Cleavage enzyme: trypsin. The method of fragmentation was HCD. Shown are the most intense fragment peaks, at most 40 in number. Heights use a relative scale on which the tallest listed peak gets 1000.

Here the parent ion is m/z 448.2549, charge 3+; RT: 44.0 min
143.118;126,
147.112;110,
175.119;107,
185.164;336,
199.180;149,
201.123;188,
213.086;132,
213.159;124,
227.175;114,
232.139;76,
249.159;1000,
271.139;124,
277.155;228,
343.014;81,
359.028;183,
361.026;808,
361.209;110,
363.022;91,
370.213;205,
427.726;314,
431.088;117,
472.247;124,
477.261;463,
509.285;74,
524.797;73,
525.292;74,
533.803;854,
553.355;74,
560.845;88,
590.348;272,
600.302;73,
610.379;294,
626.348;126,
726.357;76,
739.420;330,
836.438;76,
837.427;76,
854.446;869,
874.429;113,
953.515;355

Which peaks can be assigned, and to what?
y1 +K 147.112; y4 +HRI 553.355; y5 +G 610.379; y6 +E 739.420; y6(2+) 370.213; y7 +D 854.446; y7(2+) 427.726; y8 +V 953.515; y8(2+) 477.261; y9(2+) +I 533.803; y10(2+) +L 590.348; b2 +YL 277.155; y6-H2O(2+) 361.209; y7-H2O 836.438; y7-NH3 837.427; y9-H2O(2+) 524.797; y9-NH3(2+) 525.292; a2 249.159; internal IV-CO 185.164; internal LI-CO 199.180; internal IV 213.159; internal LI 227.175

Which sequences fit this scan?
1. YLIVDEGHRIK | 99%

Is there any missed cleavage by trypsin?
The enzyme failed to cut after R9, giving a count of 1.

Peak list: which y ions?
y1, y4, y5, y6, y7, y8, y9 and y10.